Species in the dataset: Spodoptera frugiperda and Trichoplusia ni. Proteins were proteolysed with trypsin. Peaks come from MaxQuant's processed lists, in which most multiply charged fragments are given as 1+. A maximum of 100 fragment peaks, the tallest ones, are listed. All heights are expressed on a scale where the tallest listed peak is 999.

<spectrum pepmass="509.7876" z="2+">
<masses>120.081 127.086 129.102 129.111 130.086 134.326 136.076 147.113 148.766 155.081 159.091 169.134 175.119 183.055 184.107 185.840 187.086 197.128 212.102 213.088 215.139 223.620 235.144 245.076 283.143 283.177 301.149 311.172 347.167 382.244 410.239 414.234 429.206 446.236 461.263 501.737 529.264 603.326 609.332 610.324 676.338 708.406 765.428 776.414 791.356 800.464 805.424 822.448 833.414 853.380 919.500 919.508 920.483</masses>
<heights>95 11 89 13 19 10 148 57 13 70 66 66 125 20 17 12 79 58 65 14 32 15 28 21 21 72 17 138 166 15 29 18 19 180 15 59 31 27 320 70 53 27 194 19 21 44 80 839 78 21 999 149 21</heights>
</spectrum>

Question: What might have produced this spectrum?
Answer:
1) VPGGVVSFTR (0.99)

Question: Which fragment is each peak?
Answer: 175.12 [y_1 +R], 609.33 [y_5], 708.41 [y_6 +V], 765.43 [y_7 +G], 822.45 [y_8 +G], 919.50 [y_9 +P], 197.13 [b_2 +VP], 311.17 [b_4 +GG], 410.24 [b_5 +V], 805.42 [y_8-NH3], 169.13 [a_2], 283.18 [a_4], 382.24 [a_5], 127.09 [PG-CO internal], 155.08 [PG internal], 212.10 [PGG internal], 120.08 [imm. F]

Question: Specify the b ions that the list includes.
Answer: b2, b4 and b5.

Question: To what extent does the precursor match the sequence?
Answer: The mass error is -0.1 ppm, as the calculated m/z is 509.7876.

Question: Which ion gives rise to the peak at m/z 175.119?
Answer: m/z 175.119: y_1, the last residue (R), charge 1+.